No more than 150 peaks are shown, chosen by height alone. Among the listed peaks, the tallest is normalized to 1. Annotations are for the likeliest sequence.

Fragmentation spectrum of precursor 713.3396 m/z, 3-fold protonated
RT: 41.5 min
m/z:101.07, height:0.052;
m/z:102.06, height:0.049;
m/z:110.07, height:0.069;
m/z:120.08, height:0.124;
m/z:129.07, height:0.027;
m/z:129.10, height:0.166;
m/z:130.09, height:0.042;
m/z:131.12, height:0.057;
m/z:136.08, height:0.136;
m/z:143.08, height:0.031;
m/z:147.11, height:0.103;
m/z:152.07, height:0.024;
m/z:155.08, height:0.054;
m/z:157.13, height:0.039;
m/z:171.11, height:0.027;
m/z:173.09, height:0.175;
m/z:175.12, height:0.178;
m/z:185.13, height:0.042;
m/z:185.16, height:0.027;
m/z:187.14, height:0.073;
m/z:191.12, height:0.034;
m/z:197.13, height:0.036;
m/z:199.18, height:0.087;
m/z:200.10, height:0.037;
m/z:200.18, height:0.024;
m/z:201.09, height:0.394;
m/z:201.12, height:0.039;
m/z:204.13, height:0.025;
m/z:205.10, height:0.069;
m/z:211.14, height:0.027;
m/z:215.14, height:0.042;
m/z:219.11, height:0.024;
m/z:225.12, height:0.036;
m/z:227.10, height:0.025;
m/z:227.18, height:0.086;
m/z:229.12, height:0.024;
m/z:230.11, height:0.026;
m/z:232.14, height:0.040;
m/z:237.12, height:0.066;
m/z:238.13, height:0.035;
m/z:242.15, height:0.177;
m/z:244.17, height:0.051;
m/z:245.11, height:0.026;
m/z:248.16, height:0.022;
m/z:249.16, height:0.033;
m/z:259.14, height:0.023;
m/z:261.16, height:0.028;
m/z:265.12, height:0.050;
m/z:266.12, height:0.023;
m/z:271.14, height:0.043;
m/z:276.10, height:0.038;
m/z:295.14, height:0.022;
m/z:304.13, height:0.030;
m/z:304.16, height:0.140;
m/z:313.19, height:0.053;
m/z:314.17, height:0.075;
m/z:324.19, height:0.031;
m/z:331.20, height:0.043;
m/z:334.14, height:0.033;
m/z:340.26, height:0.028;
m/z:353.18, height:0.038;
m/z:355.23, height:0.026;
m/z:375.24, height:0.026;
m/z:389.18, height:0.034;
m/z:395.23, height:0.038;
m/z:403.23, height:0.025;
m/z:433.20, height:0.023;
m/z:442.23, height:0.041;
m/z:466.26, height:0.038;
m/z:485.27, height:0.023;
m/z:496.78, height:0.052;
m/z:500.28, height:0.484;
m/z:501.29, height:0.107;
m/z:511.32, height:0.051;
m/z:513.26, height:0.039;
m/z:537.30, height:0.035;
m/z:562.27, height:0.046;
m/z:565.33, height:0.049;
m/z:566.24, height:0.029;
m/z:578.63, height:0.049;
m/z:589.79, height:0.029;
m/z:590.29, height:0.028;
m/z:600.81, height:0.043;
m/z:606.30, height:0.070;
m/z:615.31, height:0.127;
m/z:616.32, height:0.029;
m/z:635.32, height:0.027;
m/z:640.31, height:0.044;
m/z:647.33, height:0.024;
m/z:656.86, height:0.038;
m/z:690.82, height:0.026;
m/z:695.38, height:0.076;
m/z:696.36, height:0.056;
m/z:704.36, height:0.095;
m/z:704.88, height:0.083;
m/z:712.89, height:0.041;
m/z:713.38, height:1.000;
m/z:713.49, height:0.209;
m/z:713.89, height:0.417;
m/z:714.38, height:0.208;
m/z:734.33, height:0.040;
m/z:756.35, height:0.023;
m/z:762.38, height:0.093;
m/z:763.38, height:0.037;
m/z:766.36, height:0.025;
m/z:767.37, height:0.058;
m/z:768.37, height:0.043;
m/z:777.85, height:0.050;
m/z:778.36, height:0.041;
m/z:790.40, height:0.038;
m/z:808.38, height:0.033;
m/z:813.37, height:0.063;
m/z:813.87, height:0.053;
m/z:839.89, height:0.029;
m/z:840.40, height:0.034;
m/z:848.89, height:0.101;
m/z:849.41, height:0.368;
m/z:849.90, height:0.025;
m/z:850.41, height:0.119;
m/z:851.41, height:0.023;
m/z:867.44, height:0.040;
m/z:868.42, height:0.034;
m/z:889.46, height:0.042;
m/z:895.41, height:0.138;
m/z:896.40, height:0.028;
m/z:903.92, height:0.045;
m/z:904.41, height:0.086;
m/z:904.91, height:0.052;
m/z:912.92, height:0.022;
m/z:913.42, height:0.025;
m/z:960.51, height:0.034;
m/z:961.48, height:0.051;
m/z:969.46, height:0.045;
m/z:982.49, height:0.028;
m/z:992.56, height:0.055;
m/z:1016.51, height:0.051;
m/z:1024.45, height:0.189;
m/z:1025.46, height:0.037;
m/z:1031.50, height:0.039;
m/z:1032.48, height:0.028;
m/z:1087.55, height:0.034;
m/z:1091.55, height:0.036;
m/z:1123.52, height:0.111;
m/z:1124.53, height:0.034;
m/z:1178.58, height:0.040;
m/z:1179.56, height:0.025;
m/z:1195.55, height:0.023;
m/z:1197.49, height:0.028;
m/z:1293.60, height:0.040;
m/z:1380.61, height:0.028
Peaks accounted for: 175.12 y1, 304.16 y2, 403.23 y3, 500.28 y4, 615.31 y5, 762.38 y6, 849.41 y7, 1091.55 y8, 1178.58 y9, 589.79 y9²⁺, 1293.60 y10, 690.82 y11²⁺, 734.33 y12²⁺, 777.85 y13²⁺, 813.37 y14²⁺, 848.89 y15²⁺, 912.92 y16²⁺, 969.46 y17²⁺, 201.09 b2, 314.17 b3, 442.23 b4, 513.26 b5, 839.89 y15-H2O²⁺, 903.92 y16-H2O²⁺, 904.41 y16-NH3²⁺, 173.09 a2, 485.27 a5, 143.08 internal-AA, 197.13 internal-PV, 200.10 internal-QA, 230.11 internal-AAS, 242.15 internal-LQ, 271.14 internal-QAA, 313.19 internal-LQA, 101.07 imm. Q, 102.06 imm. E, 120.08 imm. F, 501.29 y4 isotope, 590.29 y9²⁺ isotope, 616.32 y5 isotope, 763.38 y6 isotope, 778.36 y13²⁺ isotope, 813.87 y14²⁺ isotope, 840.40 y15-H2O²⁺ isotope, 850.41 y7 isotope, 851.41 y7 2nd isotope, 904.91 y16-NH3²⁺ isotope, 913.42 y16²⁺ isotope
Peptide: AELQAASSSDSK[+114.0429]SFDPVER (99%)
Mods: a diglycine remnant of ubiquitin on K12 | Matched intensity: 39% | Precursor neutral mass: 2136.997 Da | Peptide ends: one end was not made by the enzyme | Order not shown by the fragments: A1-E2

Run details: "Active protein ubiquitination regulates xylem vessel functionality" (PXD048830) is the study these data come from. The sample was obtained from Arabidopsis thaliana. The sample: material: seedling; treatment: dexamethasone (DEX); dose: 10 uM; time: 6 h; medium: Murashige and Skoog medium; extract: ubiquitin remnant (K-ε-GG) peptide immunoprecipitation. Digest: trypsin. Instrument = Q Exactive Plus; fragmentation = HCD.